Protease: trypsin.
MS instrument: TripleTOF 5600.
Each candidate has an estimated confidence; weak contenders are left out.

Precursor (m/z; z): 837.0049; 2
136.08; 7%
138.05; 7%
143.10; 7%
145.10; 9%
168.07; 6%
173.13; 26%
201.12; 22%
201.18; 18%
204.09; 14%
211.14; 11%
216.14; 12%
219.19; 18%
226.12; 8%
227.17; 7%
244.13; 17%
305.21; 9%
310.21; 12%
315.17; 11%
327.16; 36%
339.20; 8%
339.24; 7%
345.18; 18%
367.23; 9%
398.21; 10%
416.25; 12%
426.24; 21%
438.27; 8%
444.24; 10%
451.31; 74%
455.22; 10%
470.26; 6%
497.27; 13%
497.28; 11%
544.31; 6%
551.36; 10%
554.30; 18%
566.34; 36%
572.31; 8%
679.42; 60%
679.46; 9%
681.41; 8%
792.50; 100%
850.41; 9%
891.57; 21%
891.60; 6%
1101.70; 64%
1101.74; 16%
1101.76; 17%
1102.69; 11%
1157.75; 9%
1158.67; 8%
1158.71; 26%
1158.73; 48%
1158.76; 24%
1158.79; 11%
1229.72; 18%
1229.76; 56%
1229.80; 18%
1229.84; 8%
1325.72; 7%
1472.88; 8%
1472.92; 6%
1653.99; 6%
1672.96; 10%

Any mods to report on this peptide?
Yes, this peptide has an iTRAQ 8-plex tag on K14.

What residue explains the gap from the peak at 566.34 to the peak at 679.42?
The difference is 113.08, which corresponds to leucine or isoleucine (L/I), residue mass 113.08.

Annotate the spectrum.
451.31 [y1 +K[+304.2054]] | 566.34 [y2 +D] | 679.42 [y3 +L] | 792.50 [y4 +I] | 891.57 [y5 +V] | 1101.70 [y7 +PL] | 551.36 [y7^2] | 1158.73 [y8 +G] | 1229.76 [y9 +A] | 1472.92 [y12 +SGV] | 201.12 [b2 +TV] | 345.18 [b4 +SG] | 444.24 [b5 +V] | 572.31 [b7 +AG] | 327.16 [b4-H2O] | 426.24 [b5-H2O] | 497.27 [b6-H2O] | 554.30 [b7-H2O] | 173.13 [a2] | 416.25 [a5] | 211.14 [int(PL)] | 227.17 [int(IL)] | 244.13 [int(VSG)] | 310.21 [int(PLV)] | 305.21 [intact tag]

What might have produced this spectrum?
{"TVSGVAGPLVILDK[+304.2054]": "99%"}

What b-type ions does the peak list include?
b2, b4, b5 and b7.

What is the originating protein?
PPC domain-containing protein (Ahy_B04g073551, A0A444ZQT9), residues 34 to 47; number of other genes with the same peptide: 3.

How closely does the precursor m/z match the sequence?
Referenced to the computed m/z of 837.0112, the error is -7.5 ppm.

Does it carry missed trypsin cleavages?
Zero.